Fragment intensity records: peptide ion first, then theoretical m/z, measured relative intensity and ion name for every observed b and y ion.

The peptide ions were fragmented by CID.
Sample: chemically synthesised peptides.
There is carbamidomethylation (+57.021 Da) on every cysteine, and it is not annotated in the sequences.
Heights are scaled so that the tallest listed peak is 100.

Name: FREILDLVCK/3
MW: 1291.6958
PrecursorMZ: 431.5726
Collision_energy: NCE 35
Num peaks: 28
147.113 2 y1
154.075 1 y2^2+
203.610 1 y3^2+
217.113 1 b3^2+
260.152 39 y4^2+
273.655 5 b4^2+
304.177 4 b2
307.143 27 y2
317.665 42 y5^2+
330.197 79 b5^2+
374.207 21 y6^2+
387.711 82 b6^2+
406.212 100 y3
433.219 1 b3
444.253 41 b7^2+
493.787 10 b8^2+
495.270 1 y8^2+
519.296 40 y4
546.303 42 b4
573.321 1 y9^2+
573.802 5 b9^2+
634.323 98 y5
659.388 34 b5
747.407 3 y6
774.414 26 b6
860.491 1 y7
887.499 2 b7
986.567 1 b8

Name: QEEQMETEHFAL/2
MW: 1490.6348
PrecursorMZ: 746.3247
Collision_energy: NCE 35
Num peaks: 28
258.108 8 b2
350.207 4 y3
359.182 1 y6^2+
387.151 6 b3
423.703 1 y7^2+
487.266 22 y4
489.223 1 y8^2+
515.210 7 b4
553.253 5 y9^2+
571.725 6 b9^2+
616.309 19 y5
617.774 8 y10^2+
645.259 30 b10^2+
646.250 8 b5
680.777 100 b11^2+
682.295 5 y11^2+
717.357 55 y6
775.293 15 b6
846.399 41 y7
876.340 4 b7
977.440 30 y8
1005.383 5 b8
1105.498 8 y9
1142.442 5 b9
1234.541 17 y10
1289.510 1 b10
1360.547 1 b11
1363.583 1 y11

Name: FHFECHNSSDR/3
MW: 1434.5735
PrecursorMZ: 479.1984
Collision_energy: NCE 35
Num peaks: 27
143.071 1 b2^2+
175.119 5 y1
189.093 1 y3^2+
281.126 1 b4^2+
285.135 48 b2
289.630 1 y5^2+
290.146 1 y2
358.160 5 y6^2+
361.142 1 b5^2+
377.178 4 y3
432.203 7 b3
438.175 16 y7^2+
464.210 14 y4
486.693 3 b7^2+
502.696 7 y8^2+
530.209 3 b8^2+
561.246 7 b4
573.725 1 b9^2+
576.230 100 y9^2+
578.253 19 y5
631.238 11 b10^2+
644.760 7 y10^2+
715.312 10 y6
721.276 3 b5
858.335 1 b6
875.342 2 y7
1004.385 1 y8

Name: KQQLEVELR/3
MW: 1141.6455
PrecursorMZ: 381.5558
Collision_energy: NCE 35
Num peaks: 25
129.084 2 b2^2+
144.605 1 y2^2+
175.119 5 y1
193.113 1 b3^2+
209.126 3 y3^2+
249.655 11 b4^2+
257.161 3 b2
258.661 49 y4^2+
288.203 19 y2
314.177 100 b5^2+
323.182 6 y5^2+
363.711 39 b6^2+
385.219 10 b3
417.246 60 y3
428.232 9 b7^2+
443.753 2 y7^2+
484.774 2 b8^2+
498.303 28 b4
507.783 1 y8^2+
516.314 93 y4
627.346 49 b5
645.357 10 y5
726.414 3 b6
758.441 1 y6
855.457 1 b7

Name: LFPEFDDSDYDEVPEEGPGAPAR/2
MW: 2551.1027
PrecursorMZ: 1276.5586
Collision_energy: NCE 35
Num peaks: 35
414.246 1 y4
471.267 1 y5
487.255 1 b4
540.278 1 y11^2+
568.320 3 y6
625.342 9 y7
634.324 1 b5
749.350 1 b6
754.384 3 y8
801.358 1 y15^2+
844.874 1 y16^2+
864.377 1 b7
883.427 1 y9
902.387 1 y17^2+
951.409 1 b8
959.901 1 y18^2+
980.480 100 y10
1066.436 3 b9
1079.548 9 y11
1146.482 40 y21^2+
1208.591 5 y12
1229.500 2 b10
1323.618 5 y13
1344.527 3 b11
1473.569 4 b12
1486.681 4 y14
1572.638 30 b13
1601.708 2 y15
1669.690 1 b14
1688.740 4 y16
1798.733 1 b15
1803.767 2 y17
1918.794 1 y18
1927.776 2 b16
1984.797 1 b17

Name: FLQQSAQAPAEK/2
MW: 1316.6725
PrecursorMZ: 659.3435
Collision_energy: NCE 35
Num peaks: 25
261.160 9 b2
276.155 3 y2
322.174 1 y6^2+
347.193 3 y3
389.218 14 b3
401.209 2 y8^2+
444.245 100 y4
465.238 1 y9^2+
515.282 53 y5
517.277 14 b4
529.267 68 y10^2+
585.809 5 y11^2+
604.309 14 b5
643.341 28 y6
675.346 7 b6
714.378 33 y7
801.410 55 y8
803.405 22 b7
874.442 55 b8
929.469 43 y9
971.495 2 b9
1042.532 4 b10
1057.527 18 y10
1170.611 2 y11
1171.574 12 b11

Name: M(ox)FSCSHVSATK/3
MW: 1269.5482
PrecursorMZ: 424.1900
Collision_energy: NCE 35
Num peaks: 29
147.113 4 y1
160.102 1 y3^2+
248.160 2 y2
253.153 1 y5^2+
295.111 14 b2
319.198 4 y3
321.682 5 y6^2+
365.198 23 y7^2+
382.143 14 b3
383.636 8 b6^2+
406.230 34 y4
433.170 3 b7^2+
445.213 60 y8^2+
476.686 2 b8^2+
488.729 100 y9^2+
505.298 14 y5
512.205 3 b9^2+
542.174 1 b4
562.264 49 y10^2+
562.729 49 b10^2+
629.206 1 b5
642.357 2 y6
729.389 3 y7
766.265 1 b6
865.333 1 b7
889.420 1 y8
952.365 1 b8
976.452 1 y9
1023.402 1 b9

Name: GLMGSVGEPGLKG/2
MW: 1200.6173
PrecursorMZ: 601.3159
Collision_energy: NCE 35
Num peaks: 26
171.113 1 b2
204.134 4 y2
302.153 3 b3
317.218 1 y3
329.182 1 y7^2+
359.175 3 b4
374.240 2 y4
378.716 1 y8^2+
422.232 1 y9^2+
446.207 8 b5
450.743 1 y10^2+
471.293 74 y5
516.263 41 y11^2+
545.275 33 b6
563.800 13 b12^2+
572.805 9 y12^2+
657.357 100 y7
731.339 34 b8
756.425 20 y8
828.392 2 b9
843.457 14 y9
885.413 1 b10
900.479 27 y10
998.498 20 b11
1031.519 7 y11
1144.603 1 y12

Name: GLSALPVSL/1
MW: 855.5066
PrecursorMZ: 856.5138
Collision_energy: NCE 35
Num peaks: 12
258.145 1 b3
318.202 1 y3
329.182 3 b4
415.255 100 y4
442.266 15 b5
528.339 7 y5
539.319 2 b6
599.376 2 y6
638.387 26 b7
686.408 4 y7
725.419 29 b8
799.492 1 y8

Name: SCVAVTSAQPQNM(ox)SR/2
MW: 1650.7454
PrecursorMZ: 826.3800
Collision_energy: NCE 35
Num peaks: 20
262.151 2 y2
409.186 3 y3
418.175 5 b4
517.244 8 b5
523.229 4 y4
568.262 1 y10^2+
618.292 3 b6
651.288 2 y5
653.314 4 y12^2+
702.849 1 y13^2+
705.324 11 b7
748.341 100 y6
776.361 9 b8
876.399 25 y7
904.419 38 b9
947.436 8 y8
1034.468 8 y9
1135.516 16 y10
1234.584 2 y11
1477.641 1 b14

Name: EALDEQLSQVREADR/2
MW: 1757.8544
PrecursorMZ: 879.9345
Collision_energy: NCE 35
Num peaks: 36
290.146 1 y2
314.171 1 b3
361.183 5 y3
429.198 1 b4
437.230 1 y7^2+
480.746 1 y8^2+
490.226 3 y4
537.289 2 y9^2+
558.241 1 b5
601.318 17 y10^2+
635.325 1 b11^2+
646.327 1 y5
665.839 100 y11^2+
686.299 1 b6
723.353 6 y12^2+
735.365 1 b13^2+
745.395 1 y6
779.895 2 y13^2+
792.879 1 b14^2+
799.383 2 b7
815.413 24 y14^2+
873.454 1 y7
886.415 1 b8
960.486 1 y8
1014.474 1 b9
1073.570 1 y9
1113.542 1 b10
1201.628 1 y10
1269.643 2 b11
1330.671 1 y11
1398.686 4 b12
1445.698 1 y12
1469.723 1 b13
1558.782 1 y13
1584.750 21 b14
1629.819 1 y14

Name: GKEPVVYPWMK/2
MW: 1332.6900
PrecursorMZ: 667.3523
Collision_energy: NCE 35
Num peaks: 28
186.124 1 b2
256.147 1 b5^2+
278.153 1 y2
315.166 22 b3
362.678 1 y5^2+
387.213 1 b7^2+
412.212 1 y6^2+
412.219 1 b4
435.740 1 b8^2+
461.746 1 y7^2+
464.233 1 y3
510.273 6 y8^2+
511.287 3 b5
528.779 1 b9^2+
561.285 22 y4
574.794 3 y9^2+
594.299 1 b10^2+
610.356 10 b6
638.842 2 y10^2+
724.349 26 y5
773.419 8 b7
823.417 11 y6
870.472 1 b8
922.486 4 y7
1019.538 100 y8
1056.551 2 b9
1148.581 22 y9
1187.592 4 b10